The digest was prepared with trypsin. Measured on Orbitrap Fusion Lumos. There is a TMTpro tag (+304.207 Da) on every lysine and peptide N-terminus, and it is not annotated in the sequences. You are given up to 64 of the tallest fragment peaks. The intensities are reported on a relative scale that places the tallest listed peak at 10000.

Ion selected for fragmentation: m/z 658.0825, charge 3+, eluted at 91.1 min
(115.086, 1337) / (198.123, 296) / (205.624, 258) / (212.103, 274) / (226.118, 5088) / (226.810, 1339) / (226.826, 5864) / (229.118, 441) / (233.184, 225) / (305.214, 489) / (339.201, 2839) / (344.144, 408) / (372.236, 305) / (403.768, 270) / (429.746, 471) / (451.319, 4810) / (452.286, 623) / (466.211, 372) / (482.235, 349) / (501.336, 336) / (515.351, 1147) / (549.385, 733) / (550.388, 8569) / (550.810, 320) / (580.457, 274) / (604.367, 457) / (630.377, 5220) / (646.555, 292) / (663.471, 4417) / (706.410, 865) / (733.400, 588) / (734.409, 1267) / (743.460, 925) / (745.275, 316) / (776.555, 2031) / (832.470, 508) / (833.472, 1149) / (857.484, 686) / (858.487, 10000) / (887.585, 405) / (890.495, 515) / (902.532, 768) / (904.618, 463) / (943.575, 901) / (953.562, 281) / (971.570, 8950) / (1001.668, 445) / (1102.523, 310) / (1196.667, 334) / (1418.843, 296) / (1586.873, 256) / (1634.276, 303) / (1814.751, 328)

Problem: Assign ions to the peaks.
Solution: 198.123 = internal-PQ-CO; 226.118 = internal-PQ; 229.118 = internal-LD; 305.214 = tag ion; 339.201 = internal-LPQ; 344.144 = internal-DID; 451.319 = y1; 452.286 = internal-LPQL; 501.336 = y6++; 515.351 = b2; 550.388 = y2; 630.377 = b3; 663.471 = y3; 743.460 = b4; 776.555 = y4; 858.487 = b5; 887.585 = y5-NH3; 904.618 = y5; 943.575 = a6; 953.562 = b6-H2O; 971.570 = b6; 1001.668 = y6

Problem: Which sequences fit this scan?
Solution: {"PLDIDLPQLIVK": "confident"}